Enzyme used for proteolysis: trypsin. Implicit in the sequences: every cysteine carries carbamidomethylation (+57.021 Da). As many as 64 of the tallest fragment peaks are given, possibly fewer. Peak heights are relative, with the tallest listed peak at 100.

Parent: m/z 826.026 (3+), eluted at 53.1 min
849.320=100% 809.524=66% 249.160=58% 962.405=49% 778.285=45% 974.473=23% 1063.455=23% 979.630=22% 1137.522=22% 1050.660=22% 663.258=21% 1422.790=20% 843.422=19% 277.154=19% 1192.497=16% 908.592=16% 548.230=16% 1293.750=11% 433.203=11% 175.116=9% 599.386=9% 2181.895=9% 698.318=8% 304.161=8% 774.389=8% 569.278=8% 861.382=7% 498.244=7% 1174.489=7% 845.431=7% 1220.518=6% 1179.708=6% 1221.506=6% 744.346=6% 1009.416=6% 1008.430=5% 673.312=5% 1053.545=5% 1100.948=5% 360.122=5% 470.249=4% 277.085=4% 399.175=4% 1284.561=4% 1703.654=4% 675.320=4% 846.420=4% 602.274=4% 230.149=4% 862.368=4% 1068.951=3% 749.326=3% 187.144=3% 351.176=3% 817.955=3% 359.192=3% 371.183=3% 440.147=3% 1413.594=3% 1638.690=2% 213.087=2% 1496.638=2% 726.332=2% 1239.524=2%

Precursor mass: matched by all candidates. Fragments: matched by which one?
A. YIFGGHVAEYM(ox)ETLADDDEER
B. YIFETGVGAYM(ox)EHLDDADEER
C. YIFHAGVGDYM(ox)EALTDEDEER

YIFGGHVAEYM(ox)ETLADDDEER, listed as A. Matched ions (b and y): 19 for A, 7 for B and 6 for C.

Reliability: very high
Interpreted peaks:
  175.116 y1
  304.161 y2
  433.203 y3
  548.230 y4
  663.258 y5
  778.285 y6
  849.320 y7
  962.405 y8
  1063.455 y9
  1192.497 y10
  277.154 b2
  675.320 b6
  774.389 b7
  845.431 b8
  974.473 b9
  1137.522 b10
  569.278 b10++
  1284.561 b11
  1413.594 b12
  1174.489 y10-H2O
  2181.895 y19-H2O
  1496.638 b13-H2O
  249.160 a2
  277.085 M(ox)E internal
  351.176 GGHV internal
  399.175 FGGH internal
  440.147 EYM(ox) internal